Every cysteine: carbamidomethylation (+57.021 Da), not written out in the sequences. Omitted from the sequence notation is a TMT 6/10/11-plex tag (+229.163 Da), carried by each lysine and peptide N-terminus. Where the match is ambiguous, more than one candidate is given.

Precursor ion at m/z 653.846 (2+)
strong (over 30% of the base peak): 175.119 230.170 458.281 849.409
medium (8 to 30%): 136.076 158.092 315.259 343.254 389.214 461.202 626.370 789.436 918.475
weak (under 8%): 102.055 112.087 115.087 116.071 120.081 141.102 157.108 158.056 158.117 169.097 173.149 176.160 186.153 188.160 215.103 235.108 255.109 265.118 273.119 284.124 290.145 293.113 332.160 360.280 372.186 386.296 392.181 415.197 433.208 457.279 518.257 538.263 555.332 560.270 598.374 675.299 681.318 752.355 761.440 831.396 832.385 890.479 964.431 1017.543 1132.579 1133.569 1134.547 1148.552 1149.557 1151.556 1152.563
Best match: LDPAYQ(deam)VDR 99%
Modified residues: deamidation on Q6; Molecular formula: C55[13C]4H92N13[15N]O19; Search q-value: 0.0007; Observed mass: 1305.677 Da; Order not fixed by the main ion series: none
Identified fragments: y1 = 175.119; y2 = 290.145; y3 = 389.214; y4 = 518.257; y5 = 681.318; y6 = 752.355; y7 = 849.409; y8 = 964.431; b1 = 343.254; b2 = 458.281; b3 = 555.332; b4 = 626.370; b5 = 789.436; b6 = 918.475; b7 = 1017.543; b8 = 1132.579; y1-H2O = 157.108; y1-NH3 = 158.092; y2-NH3 = 273.119; y3-NH3 = 372.186; y5-H2O++ = 332.160; y7-H2O = 831.396; y7-NH3 = 832.385; a1 = 315.259; a4 = 598.374; a5 = 761.440; a6 = 890.479; int PA-CO = 141.102; int PA = 169.097; int VD = 215.103; int AY = 235.108; int YQ(deam)-CO = 265.118; int DPA = 284.124; int YQ(deam) = 293.113; int YQ(deam)V = 392.181; int PAYQ(deam) = 461.202; int PAYQ(deam)V = 560.270; int PAYQ(deam)VD = 675.299; imm. R-NH3 = 112.087; imm. Y = 136.076; intact tag = 230.170

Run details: This sample is of Mus musculus origin. The sample: strain: C57BL/6 background; material: tibialis anterior muscle; health: mixed: healthy and Duchenne muscular dystrophy models; time: 16 weeks of age; multiplexed genotypes: wild type, mdx, mdx52 (3 mice each); fraction: IEF fraction 14. The digestion used trypsin. Recorded with HCD fragmentation (instrument: Q Exactive).